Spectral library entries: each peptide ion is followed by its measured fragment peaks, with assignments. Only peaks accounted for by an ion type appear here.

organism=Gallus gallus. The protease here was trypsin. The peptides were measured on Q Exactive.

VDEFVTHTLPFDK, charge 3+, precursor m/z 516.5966
102.055 13 imm. E
110.072 25 imm. H
120.081 67 imm. F
130.086 31 y1-17
147.113 42 y1
201.124 100 internal-VT
215.106 45 b2
239.114 19 internal-TH
249.123 15 internal-EF-28
262.141 37 y2
277.118 12 internal-EF
310.177 16 y5^2
322.151 6 internal-THT-18
340.161 7 internal-THT
344.149 15 b3
360.158 19 internal-PFD
392.146 18 internal-DEF
409.209 11 y3
420.225 7 y7-18^2
429.231 14 y7^2
453.247 5 internal-THTL
470.749 9 y8-18^2
479.753 15 y8^2
488.250 5 y4-18
491.209 6 b4
506.261 67 y4
529.290 7 y9^2
602.821 10 y10^2
619.346 14 y5
658.337 6 y11-18^2
720.392 18 y6
724.857 8 y12^2
857.452 15 y7
958.498 22 y8
1057.562 10 y9
Estimated confidence: very strong, 99%

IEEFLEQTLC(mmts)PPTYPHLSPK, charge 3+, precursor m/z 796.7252
102.054 9 imm. E
120.081 21 imm. F
136.076 9 imm. Y
243.136 57 b2
244.164 23 y2
277.120 8 internal-EF
331.196 16 y3
372.177 25 b3
390.202 10 internal-EFL
435.233 8 internal-PHLS
459.222 7 internal-PPTY
501.235 8 b4-18
559.804 10 y10-18^2
568.809 100 y10^2
632.331 9 b5
678.394 45 y6
761.372 9 b6
942.505 13 y8
972.469 15 b8-18
990.487 8 b8
1039.557 50 y9
1118.591 9 y10-18
1136.610 100 y10
1285.607 30 y11
Estimated confidence: very strong, 99%

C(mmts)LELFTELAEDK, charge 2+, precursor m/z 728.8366
102.055 17 imm. E
120.081 75 imm. F
147.113 18 y1
235.093 100 a2
263.092 62 b2
373.171 11 y3-18
392.131 32 b3
462.219 16 y4
575.303 16 y5
704.348 14 y6
805.394 32 y7
935.444 11 y8-17
952.456 66 y8
1065.539 27 y9
Estimated confidence: very strong, 99%